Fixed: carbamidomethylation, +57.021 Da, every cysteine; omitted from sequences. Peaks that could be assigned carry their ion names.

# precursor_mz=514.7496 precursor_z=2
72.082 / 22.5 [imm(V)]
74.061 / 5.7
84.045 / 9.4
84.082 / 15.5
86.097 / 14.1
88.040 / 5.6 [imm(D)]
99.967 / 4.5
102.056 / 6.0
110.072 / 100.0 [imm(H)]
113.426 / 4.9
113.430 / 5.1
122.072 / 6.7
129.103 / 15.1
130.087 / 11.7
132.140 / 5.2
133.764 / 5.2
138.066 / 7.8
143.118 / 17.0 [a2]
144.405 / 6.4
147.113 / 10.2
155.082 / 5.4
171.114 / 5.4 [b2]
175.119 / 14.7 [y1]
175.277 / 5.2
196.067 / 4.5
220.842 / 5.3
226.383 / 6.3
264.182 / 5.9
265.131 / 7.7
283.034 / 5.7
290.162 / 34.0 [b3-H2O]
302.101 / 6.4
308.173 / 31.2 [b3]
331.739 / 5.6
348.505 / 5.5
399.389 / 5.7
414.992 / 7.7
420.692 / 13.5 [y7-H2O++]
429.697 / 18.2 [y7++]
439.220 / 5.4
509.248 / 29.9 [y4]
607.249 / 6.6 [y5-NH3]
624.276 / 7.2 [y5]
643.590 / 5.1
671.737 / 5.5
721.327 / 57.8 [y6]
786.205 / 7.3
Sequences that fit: {"AVHPDYGNR": "confident, 99%"}
PTMs: none; Monoisotopic mass: 1027.4835 Da; Explained intensity: 61%; Backbone bonds with an ion: 5 of 8; From protein: Catalase (CAT, A0A671V6X8); Position in protein: 473-481; Organism: Sparus aurata; Observed mass: 1027.485 Da; Order not shown by the fragments: A1-V2, Y6-N8

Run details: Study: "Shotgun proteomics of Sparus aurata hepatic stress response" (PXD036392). The sample was taken from Sparus aurata. The digest was prepared with trypsin. Recorded on Q Exactive.